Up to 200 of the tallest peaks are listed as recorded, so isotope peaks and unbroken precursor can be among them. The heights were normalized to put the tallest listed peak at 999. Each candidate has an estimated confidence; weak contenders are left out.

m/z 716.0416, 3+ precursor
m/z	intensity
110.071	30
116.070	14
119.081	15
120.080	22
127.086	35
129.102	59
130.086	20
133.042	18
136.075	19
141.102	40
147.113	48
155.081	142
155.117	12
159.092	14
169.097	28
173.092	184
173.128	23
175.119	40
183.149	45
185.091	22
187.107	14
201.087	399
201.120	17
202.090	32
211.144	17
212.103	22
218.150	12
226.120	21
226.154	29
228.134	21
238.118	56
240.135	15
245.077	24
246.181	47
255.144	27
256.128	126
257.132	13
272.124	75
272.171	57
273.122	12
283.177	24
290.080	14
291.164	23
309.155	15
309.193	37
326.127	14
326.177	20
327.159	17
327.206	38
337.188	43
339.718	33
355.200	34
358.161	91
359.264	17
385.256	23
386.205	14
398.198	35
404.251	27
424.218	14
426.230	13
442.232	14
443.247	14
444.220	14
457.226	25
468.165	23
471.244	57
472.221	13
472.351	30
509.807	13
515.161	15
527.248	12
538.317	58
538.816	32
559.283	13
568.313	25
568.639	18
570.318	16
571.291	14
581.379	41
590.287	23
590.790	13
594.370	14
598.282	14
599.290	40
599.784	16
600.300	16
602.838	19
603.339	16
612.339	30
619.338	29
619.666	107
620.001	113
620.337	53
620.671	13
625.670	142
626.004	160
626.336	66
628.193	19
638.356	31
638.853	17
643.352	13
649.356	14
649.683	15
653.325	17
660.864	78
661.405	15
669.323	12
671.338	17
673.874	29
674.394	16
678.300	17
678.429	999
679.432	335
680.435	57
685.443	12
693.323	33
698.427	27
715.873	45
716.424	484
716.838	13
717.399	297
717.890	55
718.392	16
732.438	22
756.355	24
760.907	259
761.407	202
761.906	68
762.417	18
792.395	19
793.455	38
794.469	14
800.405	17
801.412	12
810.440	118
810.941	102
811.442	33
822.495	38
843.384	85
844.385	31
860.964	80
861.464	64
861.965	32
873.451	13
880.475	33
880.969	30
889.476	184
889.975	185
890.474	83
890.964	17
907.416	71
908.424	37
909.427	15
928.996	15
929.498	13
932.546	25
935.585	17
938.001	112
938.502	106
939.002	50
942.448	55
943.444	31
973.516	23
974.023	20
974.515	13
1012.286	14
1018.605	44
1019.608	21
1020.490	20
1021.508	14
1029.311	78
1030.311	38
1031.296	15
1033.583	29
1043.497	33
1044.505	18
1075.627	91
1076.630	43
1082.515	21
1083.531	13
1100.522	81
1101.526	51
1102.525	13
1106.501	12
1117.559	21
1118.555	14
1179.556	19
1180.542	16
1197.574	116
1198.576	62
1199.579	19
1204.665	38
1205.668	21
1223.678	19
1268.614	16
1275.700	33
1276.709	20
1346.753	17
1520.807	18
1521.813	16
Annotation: int PG-CO at 127.086, int AP-CO at 141.102, int PG at 155.081, int AP at 169.097, a(2) at 173.092, y(1) at 175.119, int LP-CO at 183.149, int VS at 187.107, b(2) at 201.087, b(2) M+1 at 202.090, int LP at 211.144, int APG at 226.120, int PK at 226.154, int PGT-H2O at 238.118, y(2)-NH3 at 255.144, int PGT at 256.128, int PGT M+1 at 257.132, b(3) at 272.124, y(2) at 272.171, int GPK at 283.177, y(6)++ at 339.718, int PGTV at 355.200, y(3) at 385.256, int PGTVS at 442.232, y(9)++ at 509.807, b(6) at 527.248, y(10)++ at 538.317, y(10)++ M+1 at 538.816, y(5) at 581.379, y(11)++ at 602.838, y(11)++ M+1 at 603.339, y(19)+++ at 625.670, y(19)+++ M+1 at 626.004, y(19)+++ M+2 at 626.336, y(12)++ at 638.356, y(12)++ M+1 at 638.853, y(6)-NH3 at 661.405, y(13)++ at 673.874, y(6) at 678.429, y(6) M+1 at 679.432, y(6) M+2 at 680.435, y(15)++ at 760.907, y(15)++ M+1 at 761.407, y(15)++ M+2 at 761.906, y(7) at 793.455, y(16)++ at 810.440, y(16)++ M+1 at 810.941, y(16)++ M+2 at 811.442, y(17)++ at 860.964, y(17)++ M+1 at 861.464, y(17)++ M+2 at 861.965, y(18)-H2O++ at 880.475, y(18)-H2O++ M+1 at 880.969, y(18)++ at 889.476, y(18)++ M+1 at 889.975, y(18)++ M+2 at 890.474, y(19)-H2O++ at 928.996, y(19)-H2O++ M+1 at 929.498, y(19)++ at 938.001, y(19)++ M+1 at 938.502, y(19)++ M+2 at 939.002, b(11) at 942.448, b(11) M+1 at 943.444, y(20)++ at 973.516, y(20)++ M+1 at 974.023, y(9) at 1018.605, y(9) M+1 at 1019.608, y(10) at 1075.627, y(10) M+1 at 1076.630, y(11) at 1204.665, y(11) M+1 at 1205.668, y(12) at 1275.700, y(12) M+1 at 1276.709, y(13) at 1346.753, y(15) at 1520.807, y(15) M+1 at 1521.813
Sequence: AEAPGTVSSAAEGPKDPPVLPR
Match confidence: 99%
Mods: none
Molecular formula: C93H152N26O32
Theoretical neutral mass: 2145.1066 Da
Error: -1.7 ppm
Intensity explained: 59%
Bonds covered: 17 of 21
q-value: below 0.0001
Residues the ladder does not order: A1-E2, P14-K15, P18-V19

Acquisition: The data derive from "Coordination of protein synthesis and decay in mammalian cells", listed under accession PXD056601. The specimen is from Mus musculus. The proteins underwent trypsin digestion. Spectra from Orbitrap Exploris 480, fragmentation method HCD.